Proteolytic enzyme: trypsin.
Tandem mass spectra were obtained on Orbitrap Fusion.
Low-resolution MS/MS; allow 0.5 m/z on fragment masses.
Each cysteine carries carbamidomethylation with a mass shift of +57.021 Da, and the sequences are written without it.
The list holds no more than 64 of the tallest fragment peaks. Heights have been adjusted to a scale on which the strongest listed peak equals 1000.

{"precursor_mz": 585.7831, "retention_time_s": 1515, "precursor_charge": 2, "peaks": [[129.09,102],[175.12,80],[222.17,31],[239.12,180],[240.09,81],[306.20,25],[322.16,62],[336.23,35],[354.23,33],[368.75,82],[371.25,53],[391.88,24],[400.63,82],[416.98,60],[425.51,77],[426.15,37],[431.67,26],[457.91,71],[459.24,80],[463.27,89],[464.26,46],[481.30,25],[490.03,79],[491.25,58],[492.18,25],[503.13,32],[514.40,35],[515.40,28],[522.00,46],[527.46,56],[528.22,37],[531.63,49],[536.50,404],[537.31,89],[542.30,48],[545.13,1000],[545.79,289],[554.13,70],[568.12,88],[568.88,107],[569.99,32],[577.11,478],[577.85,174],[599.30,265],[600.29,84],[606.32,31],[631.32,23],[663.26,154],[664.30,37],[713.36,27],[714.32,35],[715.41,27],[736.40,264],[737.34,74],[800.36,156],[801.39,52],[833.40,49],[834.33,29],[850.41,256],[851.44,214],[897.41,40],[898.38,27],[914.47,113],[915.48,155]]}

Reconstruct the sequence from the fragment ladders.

The precursor m/z of 585.7831 at charge 2+ translates to a neutral mass of 1169.552 Da.

y series from the C-terminal end, starting value H2O + H+ (19.018):
y1 175.12: +156.10 = R
y2 322.16: +147.04 = F
y3 459.24: +137.08 = H
y4 606.32: +147.08 = perhaps F, or M(+15.99)
y5 663.26: +56.94 = G
y6 800.36: +137.10 = H
y7 914.47: +114.11 = N
Final y -> MH+: 256.09 = perhaps K/Q + K/Q

Together the steps give [256.09]NHG[147.08]HFR, with each open stretch written as its mass.

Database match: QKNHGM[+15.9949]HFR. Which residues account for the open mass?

QK weighs 256.154, for the gap of 256.09.
M[+15.9949] weighs 147.035, for the gap of 147.08.
Total: 1169.551 Da calculated, 1169.552 Da from the precursor.

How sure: 99%
Marked peaks: y1 at 175.12 | b2-H2O at 239.12 | y2 at 322.16 | b3-NH3 at 354.23 | b3 at 371.25 | y6 2+ at 400.63 | y3 at 459.24 | prec-H2O 2+ at 577.11 | y4 at 606.32 | y5 at 663.26 | y5 isotope at 664.30 | y6 at 800.36 | y6 isotope at 801.39 | y7-NH3 at 897.41 | y7-NH3 isotope at 898.38 | y7 at 914.47